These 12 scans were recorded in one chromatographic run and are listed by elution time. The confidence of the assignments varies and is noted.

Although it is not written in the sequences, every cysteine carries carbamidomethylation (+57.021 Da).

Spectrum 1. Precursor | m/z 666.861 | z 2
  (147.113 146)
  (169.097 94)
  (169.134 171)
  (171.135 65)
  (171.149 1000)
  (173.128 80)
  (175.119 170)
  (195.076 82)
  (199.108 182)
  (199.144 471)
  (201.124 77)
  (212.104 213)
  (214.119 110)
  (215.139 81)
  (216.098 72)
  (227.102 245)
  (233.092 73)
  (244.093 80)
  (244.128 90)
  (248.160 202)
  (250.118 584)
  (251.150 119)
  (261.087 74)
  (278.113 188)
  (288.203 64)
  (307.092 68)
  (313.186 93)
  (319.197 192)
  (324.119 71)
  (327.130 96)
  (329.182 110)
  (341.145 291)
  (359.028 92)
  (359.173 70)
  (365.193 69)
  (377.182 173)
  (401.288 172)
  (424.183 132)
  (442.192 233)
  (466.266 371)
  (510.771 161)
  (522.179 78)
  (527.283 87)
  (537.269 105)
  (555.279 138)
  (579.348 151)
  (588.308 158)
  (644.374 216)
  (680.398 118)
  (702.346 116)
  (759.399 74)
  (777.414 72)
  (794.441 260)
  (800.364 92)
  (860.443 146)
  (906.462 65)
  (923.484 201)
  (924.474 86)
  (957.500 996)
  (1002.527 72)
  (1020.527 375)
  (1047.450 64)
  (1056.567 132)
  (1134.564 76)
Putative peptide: VVNPENTLFATK (99%)
Elemental formula: C60H97N15O19
Species: Madurella mycetomatis
Order not fixed by the main ion series: none
Peak assignments:
- y1, 147.113
- a2, 171.149
- b2, 199.144
- y2, 248.160
- b3, 313.186
- y3, 319.197
- int. NTL, 329.182
- int. NPE, 341.145
- int. PENT, 442.192
- y4, 466.266
- y9^2+, 510.771
- int. PENTL, 555.279
- y5, 579.348
- y6, 680.398
- int. PENTLF, 702.346
- y7-17, 777.414
- y7, 794.441
- y8-17, 906.462
- y8, 923.484
- y9-18, 1002.527
- y9, 1020.527

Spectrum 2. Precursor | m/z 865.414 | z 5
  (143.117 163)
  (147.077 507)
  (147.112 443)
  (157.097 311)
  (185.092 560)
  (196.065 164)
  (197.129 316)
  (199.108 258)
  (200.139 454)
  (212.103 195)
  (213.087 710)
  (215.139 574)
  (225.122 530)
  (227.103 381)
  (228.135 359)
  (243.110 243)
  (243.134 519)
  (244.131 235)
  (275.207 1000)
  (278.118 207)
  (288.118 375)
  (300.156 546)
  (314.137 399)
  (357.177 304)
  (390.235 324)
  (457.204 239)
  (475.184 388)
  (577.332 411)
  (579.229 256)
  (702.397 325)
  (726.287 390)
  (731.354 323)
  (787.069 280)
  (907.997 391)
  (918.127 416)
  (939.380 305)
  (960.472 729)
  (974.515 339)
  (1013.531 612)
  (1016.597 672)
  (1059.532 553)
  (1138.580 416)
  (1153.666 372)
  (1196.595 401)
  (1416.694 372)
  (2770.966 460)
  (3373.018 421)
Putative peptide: ELGLGPESTQNCTPSPDFN[Deamidated]GGHPDPNLTYAHSLVEVVDKK via the M+2 peak (35%); or ELGLGPESTQNCTPSPDFNGGHPDPN[Deamidated]LTYAHSLVEVVDKK via the M+2 peak (15%); or ELGLGPESTQN[Deamidated]CTPSPDFNGGHPDPNLTYAHSLVEVVDKK via the M+2 peak (5%)
Peak assignments (best match):
- y1, 147.112
- a2, 215.139
- b2-18, 225.122
- int. GLG, 228.135
- b2, 243.134
- y2, 275.207
- b3, 300.156
- y3, 390.235
- int. PDFN[Deamidated], 475.184
- y10^2+, 577.332
- y9, 1016.597
- y21^2+, 1138.580
- y10, 1153.666

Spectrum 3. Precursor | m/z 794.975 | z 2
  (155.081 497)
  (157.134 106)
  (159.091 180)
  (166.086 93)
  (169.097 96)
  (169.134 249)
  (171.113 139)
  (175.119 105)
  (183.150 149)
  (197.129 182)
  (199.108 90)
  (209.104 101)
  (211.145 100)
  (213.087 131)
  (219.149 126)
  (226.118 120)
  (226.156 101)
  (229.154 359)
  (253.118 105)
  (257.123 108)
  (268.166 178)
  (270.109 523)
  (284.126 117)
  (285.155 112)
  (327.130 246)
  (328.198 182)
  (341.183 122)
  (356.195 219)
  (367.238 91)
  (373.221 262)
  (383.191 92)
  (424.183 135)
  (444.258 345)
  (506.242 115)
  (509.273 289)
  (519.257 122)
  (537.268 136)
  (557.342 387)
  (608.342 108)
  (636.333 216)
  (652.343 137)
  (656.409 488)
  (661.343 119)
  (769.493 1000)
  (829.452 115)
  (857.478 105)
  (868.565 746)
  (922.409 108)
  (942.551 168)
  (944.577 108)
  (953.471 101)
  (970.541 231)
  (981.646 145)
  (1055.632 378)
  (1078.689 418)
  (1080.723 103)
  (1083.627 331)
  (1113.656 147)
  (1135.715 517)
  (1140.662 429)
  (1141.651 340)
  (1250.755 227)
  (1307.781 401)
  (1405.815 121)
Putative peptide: LAPGDGPIVLVLAPTR (99%)
Elemental formula: C73H125N19O20
Species: Madurella mycetomatis
Order not fixed by the main ion series: L1-P3, P14-T15
Peak assignments:
- a2, 157.134
- y1, 175.119
- int. APG, 226.118
- int. GPI, 268.166
- int. PGD, 270.109
- int. PGDG, 327.130
- y3-17, 356.195
- y3, 373.221
- int. DGPI, 383.191
- int. PGDGP, 424.183
- y4, 444.258
- int. PGDGPI, 537.268
- y5, 557.342
- y6, 656.409
- y7, 769.493
- y8, 868.565
- y9, 981.646
- y10, 1078.689
- y11, 1135.715
- y12, 1250.755
- y13, 1307.781

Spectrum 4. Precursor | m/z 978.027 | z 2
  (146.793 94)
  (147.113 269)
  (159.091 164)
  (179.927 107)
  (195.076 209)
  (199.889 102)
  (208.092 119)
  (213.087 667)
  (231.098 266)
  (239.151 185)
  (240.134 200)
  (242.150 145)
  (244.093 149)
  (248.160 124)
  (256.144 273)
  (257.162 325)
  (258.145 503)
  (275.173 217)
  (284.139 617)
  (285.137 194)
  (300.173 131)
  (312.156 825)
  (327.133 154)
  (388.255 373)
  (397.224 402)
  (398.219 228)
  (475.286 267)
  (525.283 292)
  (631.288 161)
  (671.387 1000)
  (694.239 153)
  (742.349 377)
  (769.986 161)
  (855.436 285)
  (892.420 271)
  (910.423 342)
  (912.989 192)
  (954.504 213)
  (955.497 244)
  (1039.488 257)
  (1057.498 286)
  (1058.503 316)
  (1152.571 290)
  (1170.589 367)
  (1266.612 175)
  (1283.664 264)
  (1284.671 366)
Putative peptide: ETVVGEGTHFLIPWLQK via the M+1 peak (99%)
Elemental formula: C92H140N22O25
Species: Madurella mycetomatis
Order not fixed by the main ion series: V3-H9, P13-W14
Peak assignments:
- y1, 147.113
- imm. W, 159.091
- b2-18, 213.087
- b2, 231.098
- int. LQ, 242.150
- int. GEG, 244.093
- int. PW-28, 256.144
- y2-18, 257.162
- y2-17, 258.145
- y2, 275.173
- int. PW, 284.139
- int. HF, 285.137
- int. WL, 300.173
- b3-18, 312.156
- y3, 388.255
- int. IPW, 397.224
- int. HFL, 398.219
- int. PWLQ, 525.283
- y5, 671.387
- b9-18, 892.420
- b9, 910.423
- y16^2+, 912.989
- b10-18, 1039.488
- b10, 1057.498
- b10 isotope, 1058.503
- b11-18, 1152.571
- b11, 1170.589
- b12, 1283.664
- b12 isotope, 1284.671

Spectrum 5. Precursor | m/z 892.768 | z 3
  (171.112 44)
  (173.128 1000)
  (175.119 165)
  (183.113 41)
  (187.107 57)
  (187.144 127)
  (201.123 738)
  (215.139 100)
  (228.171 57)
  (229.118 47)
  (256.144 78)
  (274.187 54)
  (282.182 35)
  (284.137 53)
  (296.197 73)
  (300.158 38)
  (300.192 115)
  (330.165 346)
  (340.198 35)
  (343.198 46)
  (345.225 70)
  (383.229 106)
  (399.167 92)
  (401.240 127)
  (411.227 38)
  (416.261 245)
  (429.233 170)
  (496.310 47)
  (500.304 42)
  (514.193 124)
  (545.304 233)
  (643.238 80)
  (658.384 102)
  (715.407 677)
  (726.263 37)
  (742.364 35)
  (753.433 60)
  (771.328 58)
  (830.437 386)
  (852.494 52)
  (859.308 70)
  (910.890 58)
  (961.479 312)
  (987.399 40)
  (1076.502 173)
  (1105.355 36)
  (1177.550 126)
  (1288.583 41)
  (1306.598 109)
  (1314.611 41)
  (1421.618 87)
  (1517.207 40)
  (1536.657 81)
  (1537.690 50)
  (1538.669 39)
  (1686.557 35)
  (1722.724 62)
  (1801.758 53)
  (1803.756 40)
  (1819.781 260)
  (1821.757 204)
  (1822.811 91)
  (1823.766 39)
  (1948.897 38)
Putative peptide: SIVTLDVKPWDDETDMDGLEAAVR via the M+1 peak (99%)
Elemental formula: C115H183N29O42S
Species: Madurella mycetomatis
Order not fixed by the main ion series: S1-I2, L5-K8
Peak assignments:
- int. GL, 171.112
- a2, 173.128
- y1, 175.119
- b2-18, 183.113
- int. TL-28, 187.144
- b2, 201.123
- int. TL, 215.139
- int. VK, 228.171
- int. LD, 229.118
- int. PW-28, 256.144
- y2, 274.187
- b3-18, 282.182
- int. PW, 284.137
- int. GLE, 300.158
- b3, 300.192
- int. TLD, 330.165
- int. DVK, 343.198
- y3, 345.225
- b4-18, 383.229
- int. PWD, 399.167
- b4, 401.240
- y4, 416.261
- int. VTLD, 429.233
- b5-18, 496.310
- int. PWDD, 514.193
- y5, 545.304
- int. PWDDE, 643.238
- y6, 658.384
- y7, 715.407
- y8, 830.437
- y9, 961.479
- y10, 1076.502
- y11, 1177.550
- y12-18, 1288.583
- y12, 1306.598
- y13, 1421.618
- y14, 1536.657
- y15, 1722.724
- y16-18, 1801.758
- y16, 1819.781

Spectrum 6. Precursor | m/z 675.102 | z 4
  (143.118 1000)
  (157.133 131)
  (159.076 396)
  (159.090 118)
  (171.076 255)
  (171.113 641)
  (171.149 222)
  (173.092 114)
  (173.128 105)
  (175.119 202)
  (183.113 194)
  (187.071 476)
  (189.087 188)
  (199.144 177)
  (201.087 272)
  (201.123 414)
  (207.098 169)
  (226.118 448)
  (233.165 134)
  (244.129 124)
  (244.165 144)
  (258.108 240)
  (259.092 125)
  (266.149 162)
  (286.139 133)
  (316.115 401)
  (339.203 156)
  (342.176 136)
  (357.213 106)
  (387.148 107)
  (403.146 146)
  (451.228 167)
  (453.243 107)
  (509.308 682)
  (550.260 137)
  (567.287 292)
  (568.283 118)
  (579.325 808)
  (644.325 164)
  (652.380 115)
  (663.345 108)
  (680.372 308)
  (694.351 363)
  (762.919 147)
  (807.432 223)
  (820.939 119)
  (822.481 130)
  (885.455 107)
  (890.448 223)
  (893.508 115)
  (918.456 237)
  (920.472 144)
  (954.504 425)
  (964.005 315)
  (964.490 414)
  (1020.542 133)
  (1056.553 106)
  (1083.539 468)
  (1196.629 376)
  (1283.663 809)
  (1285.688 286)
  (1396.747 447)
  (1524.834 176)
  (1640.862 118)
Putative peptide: AVVGEEALSAEDKLSLEFLDKFER via the M+2 peak (99%)
Elemental formula: C120H191N29O41
Species: Madurella mycetomatis
Order not fixed by the main ion series: A1-V2, V3-A7, L8-S9, A10-D12, F22-E23
Peak assignments:
- a2, 143.118
- int. SA, 159.076
- b2, 171.113
- int. VV-28, 171.149
- int. EA-28, 173.092
- int. LS-28, 173.128
- y1, 175.119
- int. LS-18, 183.113
- int. GE, 187.071
- int. VV, 199.144
- int. EA, 201.087
- int. LS, 201.123
- y3^2+, 226.118
- int. DK, 244.129
- int. EE, 259.092
- int. VGE, 286.139
- int. GEE, 316.115
- int. DKL, 357.213
- int. GEEA, 387.148
- int. SAED, 403.146
- y3, 451.228
- y4, 579.325
- y5, 694.351
- y12^2+, 762.919
- y6, 807.432
- y15^2+, 920.472
- y7, 954.504
- y17^2+, 1020.542
- y8, 1083.539
- y9, 1196.629
- y10, 1283.663
- y11, 1396.747
- y12, 1524.834

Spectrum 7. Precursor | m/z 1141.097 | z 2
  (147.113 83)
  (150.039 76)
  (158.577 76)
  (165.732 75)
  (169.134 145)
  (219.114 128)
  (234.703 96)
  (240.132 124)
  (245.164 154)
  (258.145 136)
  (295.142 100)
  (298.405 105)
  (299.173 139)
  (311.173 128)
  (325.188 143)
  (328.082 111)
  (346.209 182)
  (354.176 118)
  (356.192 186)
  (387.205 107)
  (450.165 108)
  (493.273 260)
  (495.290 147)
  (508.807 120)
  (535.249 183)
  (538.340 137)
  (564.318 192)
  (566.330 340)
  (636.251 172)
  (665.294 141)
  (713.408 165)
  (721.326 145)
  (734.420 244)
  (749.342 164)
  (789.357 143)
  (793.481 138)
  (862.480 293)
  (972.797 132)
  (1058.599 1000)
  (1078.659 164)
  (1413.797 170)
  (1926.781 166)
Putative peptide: GFYGGN[Deamidated]GIVGAQVPVGAGLAFAQK via the M+2 peak (90%)
Elemental formula: C105H159N27O30
Species: Madurella mycetomatis
Order not fixed by the main ion series: G1-V9, G10-V13, P14-V15, G16-A17, G18-L19, A22-Q23
Peak assignments:
- y1, 147.113
- y2-17, 258.145
- int. AQV, 299.173
- int. QVP, 325.188
- y3, 346.209
- int. VGAQ, 356.192
- y4, 493.273
- int. PVGAGL, 495.290
- y5, 564.318
- y7, 734.420
- y9, 862.480
- y11, 1058.599
- y15, 1413.797

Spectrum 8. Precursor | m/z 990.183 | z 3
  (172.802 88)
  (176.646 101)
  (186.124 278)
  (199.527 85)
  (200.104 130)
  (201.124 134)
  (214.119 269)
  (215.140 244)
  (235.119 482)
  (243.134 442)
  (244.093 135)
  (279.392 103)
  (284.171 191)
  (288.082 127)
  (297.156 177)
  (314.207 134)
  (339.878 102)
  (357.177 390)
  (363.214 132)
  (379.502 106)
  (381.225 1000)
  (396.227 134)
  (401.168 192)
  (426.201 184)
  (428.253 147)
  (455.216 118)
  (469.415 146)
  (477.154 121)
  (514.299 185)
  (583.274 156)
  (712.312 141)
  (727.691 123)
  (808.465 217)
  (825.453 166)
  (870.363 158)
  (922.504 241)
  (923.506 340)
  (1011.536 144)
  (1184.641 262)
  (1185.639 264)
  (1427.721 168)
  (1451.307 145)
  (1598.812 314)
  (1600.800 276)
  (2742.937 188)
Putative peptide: LENVTVLGDDVTIGDEIYVNGGSILPHK via the M+1 peak (90%)
Elemental formula: C131H211N33O45
Species: Madurella mycetomatis
Order not fixed by the main ion series: V4-I13, G14-I17, Y18-V19, G21-L25, H27-K28
Peak assignments:
- a2, 215.140
- b2, 243.134
- y2, 284.171
- int. GDD, 288.082
- int. TVL, 314.207
- b3, 357.177
- y3-18, 363.214
- y3, 381.225
- y8-17^2+, 396.227
- int. LGDD, 401.168
- y8, 808.465
- y9, 922.504
- y9 isotope, 923.506
- y11, 1184.641
- y11 isotope, 1185.639
- y27^2+, 1427.721
- y15, 1598.812

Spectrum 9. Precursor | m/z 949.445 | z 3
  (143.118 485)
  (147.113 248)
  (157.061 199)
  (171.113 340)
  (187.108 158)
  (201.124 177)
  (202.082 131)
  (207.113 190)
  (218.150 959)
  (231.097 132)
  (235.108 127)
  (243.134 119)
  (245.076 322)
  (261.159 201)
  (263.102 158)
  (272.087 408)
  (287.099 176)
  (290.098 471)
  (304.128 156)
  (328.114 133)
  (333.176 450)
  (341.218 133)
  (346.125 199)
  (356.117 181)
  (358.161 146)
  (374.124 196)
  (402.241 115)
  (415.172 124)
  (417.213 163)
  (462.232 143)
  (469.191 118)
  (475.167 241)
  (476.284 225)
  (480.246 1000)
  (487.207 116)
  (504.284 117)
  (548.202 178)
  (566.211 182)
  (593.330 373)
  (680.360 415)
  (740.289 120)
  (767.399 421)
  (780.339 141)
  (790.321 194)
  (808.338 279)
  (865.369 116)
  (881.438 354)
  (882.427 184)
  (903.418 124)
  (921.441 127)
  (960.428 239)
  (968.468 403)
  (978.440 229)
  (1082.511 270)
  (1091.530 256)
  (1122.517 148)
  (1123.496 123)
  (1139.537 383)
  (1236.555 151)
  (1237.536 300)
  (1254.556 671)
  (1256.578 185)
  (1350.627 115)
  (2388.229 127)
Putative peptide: GILGYTEDEIVSSDLN[Deamidated]GNSNSSIFDAK (90%)
Elemental formula: C121H188N30O49
Species: Madurella mycetomatis
Order not fixed by the main ion series: G1-I2, L3-G4, T6-E9, V11-L15
Peak assignments:
- a2, 143.118
- y1, 147.113
- b2, 171.113
- int. VS, 187.108
- y2-17, 201.124
- int. NS, 202.082
- y2, 218.150
- int. TE, 231.097
- int. FD-28, 235.108
- int. EI, 243.134
- int. ED, 245.076
- int. IF, 261.159
- int. FD, 263.102
- int. SSD-18, 272.087
- int. N[Deamidated]GN, 287.099
- int. SSD, 290.098
- int. TED-18, 328.114
- y3, 333.176
- b4, 341.218
- int. TED, 346.125
- int. DEI, 358.161
- y4-18, 462.232
- int. TEDE, 475.167
- a5, 476.284
- y4, 480.246
- b5, 504.284
- y5, 593.330
- y6, 680.360
- y7, 767.399
- y8, 881.438
- b9-18, 960.428
- y9, 968.468
- b9, 978.440
- y10, 1082.511
- b10, 1091.530
- y11-17, 1122.517
- y11, 1139.537
- y12-18, 1236.555
- y12-17, 1237.536
- y12, 1254.556
- y13-17, 1350.627

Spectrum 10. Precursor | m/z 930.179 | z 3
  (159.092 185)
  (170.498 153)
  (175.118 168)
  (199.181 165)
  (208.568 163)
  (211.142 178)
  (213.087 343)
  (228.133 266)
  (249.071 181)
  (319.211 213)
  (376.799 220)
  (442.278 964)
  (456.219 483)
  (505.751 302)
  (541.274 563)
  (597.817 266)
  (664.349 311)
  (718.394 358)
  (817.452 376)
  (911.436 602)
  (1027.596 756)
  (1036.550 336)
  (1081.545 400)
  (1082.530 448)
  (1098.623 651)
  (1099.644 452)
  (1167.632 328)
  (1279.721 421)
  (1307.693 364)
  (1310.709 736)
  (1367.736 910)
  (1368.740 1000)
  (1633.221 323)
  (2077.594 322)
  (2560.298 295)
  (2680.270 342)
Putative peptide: GN[Deamidated]ARPTGGAGAVALLIGPDAPIVFEPGLR via the M+1 peak (90%)
Elemental formula: C125H203N35O37
Species: Madurella mycetomatis
Order not fixed by the main ion series: G1-A11, P18-D19, P21-I22, F24-E25, P26-L28
Peak assignments:
- y1, 175.118
- int. PI, 211.142
- int. PD, 213.087
- int. GAV, 228.133
- y4, 442.278
- b11^2+, 456.219
- b12^2+, 505.751
- b13^2+, 541.274
- b14^2+, 597.817
- y6, 718.394
- y7, 817.452
- b11, 911.436
- y9, 1027.596
- b13, 1081.545
- y10, 1098.623
- a15, 1279.721
- b15, 1307.693
- y12, 1310.709
- y13, 1367.736
- y13 isotope, 1368.740

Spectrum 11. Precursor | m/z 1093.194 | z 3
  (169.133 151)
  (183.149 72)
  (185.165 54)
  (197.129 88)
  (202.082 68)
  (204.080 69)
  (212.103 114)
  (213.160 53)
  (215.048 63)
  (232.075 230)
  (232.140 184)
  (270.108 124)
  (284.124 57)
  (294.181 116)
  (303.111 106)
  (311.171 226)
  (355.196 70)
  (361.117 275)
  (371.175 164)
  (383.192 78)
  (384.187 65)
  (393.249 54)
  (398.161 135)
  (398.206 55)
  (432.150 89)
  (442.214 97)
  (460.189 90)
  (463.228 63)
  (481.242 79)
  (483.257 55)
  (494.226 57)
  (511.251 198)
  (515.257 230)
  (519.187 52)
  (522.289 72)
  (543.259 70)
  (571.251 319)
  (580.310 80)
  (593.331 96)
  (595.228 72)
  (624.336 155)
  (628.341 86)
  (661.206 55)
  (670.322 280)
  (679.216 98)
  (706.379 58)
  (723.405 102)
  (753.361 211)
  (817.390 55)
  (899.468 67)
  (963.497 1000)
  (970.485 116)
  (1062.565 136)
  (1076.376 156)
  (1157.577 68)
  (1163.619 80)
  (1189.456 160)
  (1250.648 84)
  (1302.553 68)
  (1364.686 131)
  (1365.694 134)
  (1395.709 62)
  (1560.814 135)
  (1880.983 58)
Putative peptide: ACAESCPDANILVISN[Deamidated]PVNSTVPICAEVFK via the M+1 peak (55%); or ACAESCPDANILVISNPVNSTVPICAEVFK via the M+2 peak (35%)
A deamidated peptide is hard to tell from a heavier isotope of the unmodified one.
Species: Madurella mycetomatis
Peak assignments (best match):
- int. LV-28, 185.165
- y3^2+, 197.129
- int. NS, 202.082
- a2, 204.080
- int. LV, 213.160
- b2, 232.075
- int. PDA, 284.124
- y2, 294.181
- b3, 303.111
- int. PVN, 311.171
- int. CAE, 361.117
- int. PIC, 371.175
- y3, 393.249
- int. PVNS, 398.206
- b4, 432.150
- int. PICA, 442.214
- int. CAEV, 460.189
- int. PDANI, 511.251
- b5, 519.187
- y4, 522.289
- int. PICAE, 571.251
- y5, 593.331
- int. PDANIL, 624.336
- b6-18, 661.206
- int. PICAEV, 670.322
- b6, 679.216
- y6, 753.361
- y8, 963.497
- y9, 1062.565
- b10, 1076.376
- y10, 1163.619
- b11, 1189.456
- y11, 1250.648
- b12, 1302.553
- y12, 1364.686
- y12 isotope, 1365.694
- y14, 1560.814

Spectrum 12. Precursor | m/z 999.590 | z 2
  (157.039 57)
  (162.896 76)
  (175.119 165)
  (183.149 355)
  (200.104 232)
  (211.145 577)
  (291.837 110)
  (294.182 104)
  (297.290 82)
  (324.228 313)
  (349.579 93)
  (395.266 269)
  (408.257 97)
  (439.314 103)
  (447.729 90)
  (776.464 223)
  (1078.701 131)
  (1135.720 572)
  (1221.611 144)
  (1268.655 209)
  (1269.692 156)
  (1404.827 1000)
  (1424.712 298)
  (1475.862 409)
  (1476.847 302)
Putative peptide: AQPLLAPGDGPIVLVLAPTR (90%)
Elemental formula: C92H156N24O25
Species: Madurella mycetomatis
Order not fixed by the main ion series: A1-Q2, P3-L5, P7-D9, P11-T19
Peak assignments:
- y1, 175.119
- int. PL-28, 183.149
- b2, 200.104
- int. PL, 211.145
- int. PLL, 324.228
- int. PLLA, 395.266
- y10, 1078.701
- y11, 1135.720
- y14, 1404.827
- y15, 1475.862

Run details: The sample was taken from Madurella mycetomatis. Sample details: strain: MM55; material: mycelia; treatment: iron limitation; time: 7 days; medium: iron-deplete yeast nitrogen base with glucose and glutamine, pH 6.5; extract: SDS lysate, FASP tryptic digest. The proteins had been digested by trypsin. Acquisition details: instrument Q Exactive, fragmentation HCD.